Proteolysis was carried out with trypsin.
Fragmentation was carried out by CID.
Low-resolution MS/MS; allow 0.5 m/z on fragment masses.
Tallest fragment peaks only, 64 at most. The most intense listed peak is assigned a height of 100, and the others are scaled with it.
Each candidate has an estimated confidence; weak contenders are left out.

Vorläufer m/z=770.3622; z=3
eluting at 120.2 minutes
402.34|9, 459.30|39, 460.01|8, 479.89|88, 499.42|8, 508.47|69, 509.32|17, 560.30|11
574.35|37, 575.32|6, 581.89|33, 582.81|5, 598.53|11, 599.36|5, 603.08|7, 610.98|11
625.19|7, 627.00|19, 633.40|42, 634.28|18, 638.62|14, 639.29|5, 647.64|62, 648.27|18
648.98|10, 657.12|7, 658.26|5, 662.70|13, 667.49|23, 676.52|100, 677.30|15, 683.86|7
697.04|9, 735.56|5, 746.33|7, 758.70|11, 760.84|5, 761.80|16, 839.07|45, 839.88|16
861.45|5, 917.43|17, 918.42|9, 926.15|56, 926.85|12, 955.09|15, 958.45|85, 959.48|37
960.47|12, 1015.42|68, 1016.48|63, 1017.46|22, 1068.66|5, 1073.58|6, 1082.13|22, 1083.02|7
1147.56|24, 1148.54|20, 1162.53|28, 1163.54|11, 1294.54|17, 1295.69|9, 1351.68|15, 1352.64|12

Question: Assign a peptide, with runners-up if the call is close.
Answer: LHGDSPYFVMFGPDIC(pam)GPGTK
Confidence: 0.90

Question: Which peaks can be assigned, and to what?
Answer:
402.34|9 y4, 459.30|39 y5, 460.01|8 unknown, 479.89|88 y9^2+, 499.42|8 y10-H2O^2+, 508.47|69 y10^2+, 509.32|17 unknown, 560.30|11 unknown
574.35|37 b10^2+, 575.32|6 unknown, 581.89|33 y11^2+, 582.81|5 unknown, 598.53|11 unknown, 599.36|5 unknown, 603.08|7 unknown, 610.98|11 unknown
625.19|7 unknown, 627.00|19 unknown, 633.40|42 y6, 634.28|18 y6 M+1, 638.62|14 unknown, 639.29|5 unknown, 647.64|62 unknown, 648.27|18 b11^2+
648.98|10 unknown, 657.12|7 unknown, 658.26|5 unknown, 662.70|13 unknown, 667.49|23 b12-H2O^2+, 676.52|100 b12^2+, 677.30|15 unknown, 683.86|7 unknown
697.04|9 y13^2+, 735.56|5 unknown, 746.33|7 y7, 758.70|11 unknown, 760.84|5 unknown, 761.80|16 unknown, 839.07|45 b15^2+, 839.88|16 unknown
861.45|5 y8, 917.43|17 b8, 918.42|9 b8 M+1, 926.15|56 b16^2+, 926.85|12 unknown, 955.09|15 unknown, 958.45|85 y9, 959.48|37 y9 M+1
960.47|12 unknown, 1015.42|68 y10, 1016.48|63 unknown, 1017.46|22 unknown, 1068.66|5 unknown, 1073.58|6 unknown, 1082.13|22 b20^2+, 1083.02|7 unknown
1147.56|24 b10, 1148.54|20 b10 M+1, 1162.53|28 y11, 1163.54|11 y11 M+1, 1294.54|17 b11, 1295.69|9 b11 M+1, 1351.68|15 b12, 1352.64|12 b12 M+1